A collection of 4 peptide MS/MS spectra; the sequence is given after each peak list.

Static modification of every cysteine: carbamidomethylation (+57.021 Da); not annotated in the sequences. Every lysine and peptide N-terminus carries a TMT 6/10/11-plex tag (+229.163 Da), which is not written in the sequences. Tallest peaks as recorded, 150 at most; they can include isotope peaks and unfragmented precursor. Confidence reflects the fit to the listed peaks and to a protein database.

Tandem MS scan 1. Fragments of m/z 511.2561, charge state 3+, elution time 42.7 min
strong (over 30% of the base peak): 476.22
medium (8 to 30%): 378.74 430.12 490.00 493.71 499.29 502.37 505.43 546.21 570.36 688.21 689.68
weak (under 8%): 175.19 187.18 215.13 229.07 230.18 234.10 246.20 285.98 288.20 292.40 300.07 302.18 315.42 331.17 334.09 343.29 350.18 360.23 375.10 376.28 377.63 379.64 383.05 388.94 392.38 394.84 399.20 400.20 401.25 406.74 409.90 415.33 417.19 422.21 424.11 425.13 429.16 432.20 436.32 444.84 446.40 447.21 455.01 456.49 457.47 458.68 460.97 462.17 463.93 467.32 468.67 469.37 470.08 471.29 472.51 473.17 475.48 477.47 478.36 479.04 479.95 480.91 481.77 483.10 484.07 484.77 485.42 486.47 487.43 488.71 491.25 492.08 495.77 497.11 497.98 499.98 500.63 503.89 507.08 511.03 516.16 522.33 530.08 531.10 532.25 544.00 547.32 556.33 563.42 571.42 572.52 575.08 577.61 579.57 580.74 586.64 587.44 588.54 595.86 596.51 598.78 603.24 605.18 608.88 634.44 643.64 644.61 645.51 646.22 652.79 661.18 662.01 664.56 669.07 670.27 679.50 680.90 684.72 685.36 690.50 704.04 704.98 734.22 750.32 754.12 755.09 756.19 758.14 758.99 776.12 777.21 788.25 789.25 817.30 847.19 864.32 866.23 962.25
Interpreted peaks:
| m/z | ion |
|---|---|
| 360.23 | y3 +NAR |
| 546.21 | y5 +GE |
| 661.18 | y6 +D |
| 424.11 | y8^2 +AD |
| 481.77 | y9^2 +D |
| 471.29 | b3 +VAA |
| 570.36 | b4 +V |
| 685.36 | b5 +D |
| 378.74 | b6^2 +A |
| 493.71 | b8^2 +DD |
| 505.43 | p-H2O^3 |
| 547.32 | y5 M+1 |
| 571.42 | b4 M+1 |
| 662.01 | y6 M+1 |
Candidate sequences:
1) VAAVDADDGENAR	0.99
Calculated mass: 1530.7477 Da; Error: -0.8 ppm; Explained intensity: 22%; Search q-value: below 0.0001

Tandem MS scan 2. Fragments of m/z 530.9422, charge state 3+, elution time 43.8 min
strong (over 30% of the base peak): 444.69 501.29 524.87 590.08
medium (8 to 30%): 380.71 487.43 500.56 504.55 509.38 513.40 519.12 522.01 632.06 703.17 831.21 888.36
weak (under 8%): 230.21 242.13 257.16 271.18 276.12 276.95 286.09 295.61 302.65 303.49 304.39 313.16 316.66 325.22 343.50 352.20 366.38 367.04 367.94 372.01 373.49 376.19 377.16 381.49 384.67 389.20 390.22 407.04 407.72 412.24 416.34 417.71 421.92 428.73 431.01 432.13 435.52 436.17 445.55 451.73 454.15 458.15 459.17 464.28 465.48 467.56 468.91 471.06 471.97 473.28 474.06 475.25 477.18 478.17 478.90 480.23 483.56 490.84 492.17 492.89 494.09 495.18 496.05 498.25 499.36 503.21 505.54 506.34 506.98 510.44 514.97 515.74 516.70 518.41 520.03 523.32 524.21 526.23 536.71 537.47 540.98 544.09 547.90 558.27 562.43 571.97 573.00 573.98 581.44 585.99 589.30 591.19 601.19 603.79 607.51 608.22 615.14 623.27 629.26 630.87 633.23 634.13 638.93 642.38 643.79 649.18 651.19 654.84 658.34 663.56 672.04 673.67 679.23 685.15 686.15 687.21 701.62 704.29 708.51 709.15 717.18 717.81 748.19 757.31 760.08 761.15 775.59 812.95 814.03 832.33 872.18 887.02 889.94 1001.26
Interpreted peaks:
| m/z | ion |
|---|---|
| 519.12 | y4 |
| 590.08 | y5 +A |
| 703.17 | y6 +L |
| 352.20 | y6^2 |
| 831.21 | y7 +Q |
| 480.23 | y8^2 +Q |
| 632.06 | b3 +ECI |
| 380.71 | b4^2 +Q |
| 888.36 | b5 +Q |
| 444.69 | b5^2 |
| 501.29 | b6^2 +L |
| 601.19 | b8^2 +AE |
| 649.18 | b9-H2O^2 |
| 524.87 | p-H2O^3 |
| 520.03 | y4 M+1 |
| 591.19 | y5 M+1 |
| 633.23 | b3 M+1 |
| 704.29 | y6 M+1 |
| 832.33 | y7 M+1 |
Candidate sequences:
1) ECIQQLAENTR	0.99
Calculated mass: 1589.8034 Da; Error: +0.8 ppm; Explained intensity: 56%; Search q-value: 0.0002

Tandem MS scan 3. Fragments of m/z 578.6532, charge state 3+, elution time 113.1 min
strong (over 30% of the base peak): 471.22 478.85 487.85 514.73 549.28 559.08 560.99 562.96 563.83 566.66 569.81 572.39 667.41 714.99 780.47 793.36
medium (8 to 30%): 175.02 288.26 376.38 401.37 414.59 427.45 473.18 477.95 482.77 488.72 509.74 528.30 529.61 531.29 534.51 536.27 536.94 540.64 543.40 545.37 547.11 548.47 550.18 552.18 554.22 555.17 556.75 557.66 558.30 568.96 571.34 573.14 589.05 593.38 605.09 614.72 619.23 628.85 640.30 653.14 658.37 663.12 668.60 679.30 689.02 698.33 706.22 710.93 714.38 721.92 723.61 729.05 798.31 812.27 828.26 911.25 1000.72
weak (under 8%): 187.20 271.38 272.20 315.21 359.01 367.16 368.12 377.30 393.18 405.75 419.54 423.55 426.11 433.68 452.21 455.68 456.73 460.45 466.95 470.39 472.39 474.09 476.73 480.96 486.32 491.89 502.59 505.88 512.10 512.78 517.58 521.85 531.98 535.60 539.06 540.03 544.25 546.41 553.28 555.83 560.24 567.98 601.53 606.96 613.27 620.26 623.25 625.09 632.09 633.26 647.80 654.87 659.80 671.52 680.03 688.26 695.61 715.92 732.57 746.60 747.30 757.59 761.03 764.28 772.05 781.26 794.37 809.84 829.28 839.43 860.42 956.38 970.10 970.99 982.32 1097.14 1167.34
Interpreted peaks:
| m/z | ion |
|---|---|
| 175.02 | y1 +R |
| 288.26 | y2 +I |
| 401.37 | y3 +I |
| 619.23 | y5 +MS |
| 706.22 | y6 +S |
| 793.36 | y7 +S |
| 547.11 | y9^2 +WI |
| 653.14 | y11^2 +PD |
| 828.26 | b5 |
| 471.22 | b6^2 +I |
| 514.73 | b7^2 +S |
| 558.30 | b8^2 +S |
| 667.41 | b10^2 +MS |
| 780.47 | b12^2 +II |
| 549.28 | b8-H2O^2 |
| 714.99 | b11-H2O^2 |
| 620.26 | y5 M+1 |
| 794.37 | y7 M+1 |
| 829.28 | b5 M+1 |
Candidate sequences:
1) ISPDWISSMSIIR	0.99
Calculated mass: 1732.9385 Da; Error: -0.4 ppm; Explained intensity: 26%; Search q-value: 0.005

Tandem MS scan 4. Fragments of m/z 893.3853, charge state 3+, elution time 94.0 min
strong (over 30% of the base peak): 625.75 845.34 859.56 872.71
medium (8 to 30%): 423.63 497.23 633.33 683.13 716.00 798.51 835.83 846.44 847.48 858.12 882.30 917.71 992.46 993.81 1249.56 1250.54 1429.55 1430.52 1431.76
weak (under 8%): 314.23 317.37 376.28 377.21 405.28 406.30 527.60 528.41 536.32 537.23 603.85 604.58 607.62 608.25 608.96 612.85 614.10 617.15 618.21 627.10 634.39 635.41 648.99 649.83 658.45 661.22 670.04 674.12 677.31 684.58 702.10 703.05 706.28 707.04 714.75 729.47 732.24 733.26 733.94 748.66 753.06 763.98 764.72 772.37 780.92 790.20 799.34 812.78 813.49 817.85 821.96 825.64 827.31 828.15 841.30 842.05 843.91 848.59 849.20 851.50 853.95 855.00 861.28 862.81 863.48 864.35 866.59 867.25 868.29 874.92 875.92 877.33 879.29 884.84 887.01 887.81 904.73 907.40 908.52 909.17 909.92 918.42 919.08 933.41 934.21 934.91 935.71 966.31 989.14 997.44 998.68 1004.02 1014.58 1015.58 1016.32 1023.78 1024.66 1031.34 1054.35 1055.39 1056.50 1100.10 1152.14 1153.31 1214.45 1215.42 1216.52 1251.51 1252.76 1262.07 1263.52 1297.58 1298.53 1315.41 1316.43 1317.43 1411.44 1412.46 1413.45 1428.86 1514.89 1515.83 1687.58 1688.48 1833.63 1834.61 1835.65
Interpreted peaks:
| m/z | ion |
|---|---|
| 376.28 | y1 +K |
| 536.32 | y2 +C |
| 633.33 | y3 +P |
| 845.34 | y5 +PD |
| 423.63 | y5^2 |
| 992.46 | y6 +F |
| 497.23 | y6^2 |
| 1249.56 | y8 +PC |
| 625.75 | y8^2 |
| 812.78 | y11^2 +CTN |
| 907.40 | b6 |
| 1054.35 | b7 +F |
| 1315.41 | b9 +CT |
| 1429.55 | b10 +N |
| 763.98 | b11^2 +P |
| 843.91 | b12^2 +C |
| 917.71 | b13^2 +F |
| 1412.46 | b10-NH3 |
| 706.28 | b10-H2O^2 |
| 537.23 | y2 M+1 |
| 634.39 | y3 M+1 |
| 846.44 | y5 M+1 |
| 1055.39 | b7 M+1 |
| 1413.45 | b10-NH3 M+1 |
Candidate sequences:
1) GCTEDDFCTNPCFPDPCK	0.99
Calculated mass: 2677.1323 Da; Error: +0.7 ppm; Explained intensity: 36%; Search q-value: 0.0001

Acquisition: This one is from Mus musculus. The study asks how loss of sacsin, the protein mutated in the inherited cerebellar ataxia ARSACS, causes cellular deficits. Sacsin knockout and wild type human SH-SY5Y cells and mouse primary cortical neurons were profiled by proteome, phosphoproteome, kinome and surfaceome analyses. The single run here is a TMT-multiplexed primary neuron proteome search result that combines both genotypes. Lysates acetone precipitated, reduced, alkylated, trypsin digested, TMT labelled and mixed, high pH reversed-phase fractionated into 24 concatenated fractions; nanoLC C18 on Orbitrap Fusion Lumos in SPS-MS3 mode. Digestion protease: trypsin. Acquired with CID fragmentation. Expect fragment mass errors of up to 0.5 m/z.